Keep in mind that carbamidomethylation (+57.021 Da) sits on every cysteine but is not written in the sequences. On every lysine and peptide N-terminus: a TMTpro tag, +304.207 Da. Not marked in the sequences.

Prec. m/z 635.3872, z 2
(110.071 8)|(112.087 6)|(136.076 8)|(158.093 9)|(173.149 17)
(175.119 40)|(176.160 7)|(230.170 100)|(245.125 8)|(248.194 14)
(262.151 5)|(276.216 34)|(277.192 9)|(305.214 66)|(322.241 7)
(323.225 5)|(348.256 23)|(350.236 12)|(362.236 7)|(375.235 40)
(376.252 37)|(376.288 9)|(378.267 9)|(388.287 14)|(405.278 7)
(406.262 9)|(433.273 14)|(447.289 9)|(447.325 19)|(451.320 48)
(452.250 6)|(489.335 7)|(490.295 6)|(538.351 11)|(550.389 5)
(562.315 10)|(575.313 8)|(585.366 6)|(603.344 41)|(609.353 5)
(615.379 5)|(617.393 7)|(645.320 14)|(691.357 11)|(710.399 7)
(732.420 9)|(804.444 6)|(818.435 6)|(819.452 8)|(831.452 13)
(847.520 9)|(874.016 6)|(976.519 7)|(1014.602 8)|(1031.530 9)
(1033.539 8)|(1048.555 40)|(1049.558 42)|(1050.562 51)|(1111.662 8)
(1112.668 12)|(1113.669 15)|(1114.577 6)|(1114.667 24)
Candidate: AALGDSK
Reliability: very strong
Runners-up: n/a
Theoretical neutral mass: 1268.7585 Da
Precursor error: +1.0 ppm
Intensity explained: 22%
Bonds covered: 6 of 6
From protein: Eukaryotic translation initiation factor 4E transporter (EIF4ENIF1, Q9NRA8)
Organism: Homo sapiens
Observed mass: 1268.760 Da
Residues the ladder does not order: none
Fragment annotation: y(1) = 451.320, y(2) = 538.351, y(4) = 710.399, b(1) = 376.252, b(2) = 447.289, b(4) = 617.393, b(5) = 732.420, b(6) = 819.452, a(1) = 348.256, cleaved tag = 305.214

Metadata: Species of origin: Homo sapiens. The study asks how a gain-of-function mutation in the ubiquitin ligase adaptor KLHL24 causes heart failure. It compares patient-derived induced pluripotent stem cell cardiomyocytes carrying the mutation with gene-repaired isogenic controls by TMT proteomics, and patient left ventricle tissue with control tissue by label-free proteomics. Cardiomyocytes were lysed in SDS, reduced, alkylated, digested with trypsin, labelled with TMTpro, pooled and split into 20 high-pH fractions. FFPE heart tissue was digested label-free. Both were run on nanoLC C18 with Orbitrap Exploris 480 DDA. Digestion of the proteins employed trypsin. Fragmentation by HCD; spectra measured on Orbitrap Exploris 480.